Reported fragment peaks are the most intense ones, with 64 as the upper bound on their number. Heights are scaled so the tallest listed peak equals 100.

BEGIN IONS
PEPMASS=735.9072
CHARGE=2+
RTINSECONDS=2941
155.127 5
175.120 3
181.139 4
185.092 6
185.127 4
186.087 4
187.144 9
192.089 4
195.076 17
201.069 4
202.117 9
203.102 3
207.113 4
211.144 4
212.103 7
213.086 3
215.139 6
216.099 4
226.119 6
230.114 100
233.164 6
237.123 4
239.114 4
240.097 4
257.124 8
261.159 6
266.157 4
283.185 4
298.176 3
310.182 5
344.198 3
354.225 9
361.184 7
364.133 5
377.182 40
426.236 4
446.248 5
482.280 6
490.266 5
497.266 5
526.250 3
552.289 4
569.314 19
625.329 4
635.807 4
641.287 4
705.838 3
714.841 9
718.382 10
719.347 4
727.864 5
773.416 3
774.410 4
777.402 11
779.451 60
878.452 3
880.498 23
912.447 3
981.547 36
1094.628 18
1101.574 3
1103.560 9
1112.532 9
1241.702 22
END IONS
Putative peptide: TQFLTTPISQAQK(+8)
Confidence: 0.99
Mods: a heavy SILAC label on K13 | Molecular formula: C59[13C]6H107N15[15N]2O21 | From protein: E1A-binding protein p400 (EP400, Q96L91) | Measured neutral mass: 1469.800 Da | Order not shown by the fragments: T1-Q2, P7-I8
Labelled peaks: y1 +K(+8) 155.127, y2 +Q 283.185, y3 +A 354.225, y4 +Q 482.280, y5 +S 569.314, y7 +PI 779.451, y8 +T 880.498, y9 +T 981.547, y10 +L 1094.628, y11 +F 1241.702, b2 +TQ 230.114, b3 +F 377.182, b4 +L 490.266, y2-17 266.157, y5-17 552.289, b2-18 212.103, b2-17 213.086, a2 202.117, int(TT-18) 185.092, int(LT-28) 187.144, int(TT) 203.102, int(PI) 211.144, int(LT) 215.139, int(SQ) 216.099, int(FL-28) 233.164, int(FL) 261.159, int(PIS) 298.176, int(PISQ) 426.236, int(PISQAQ) 625.329

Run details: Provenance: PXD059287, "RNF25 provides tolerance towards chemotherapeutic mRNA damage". Species sampled: Homo sapiens. SILAC HAP1 lysates (RIPA, 500 mM NaCl, sonication) pooled 1:1:1, acetone precipitated, trypsin digested; diGly antibody or TiO2 enrichment, SCX fractionation, StageTips; nanoLC C18 55 cm, DDA top15 HCD on Orbitrap. The sample: strain: HAP1; material: cells; dose: 5 µM; time: 4 hours; extract: diGly (ubiquitin remnant) peptide enrichment. Protease: trypsin. Fragmentation: HCD; instrument: Q Exactive Plus.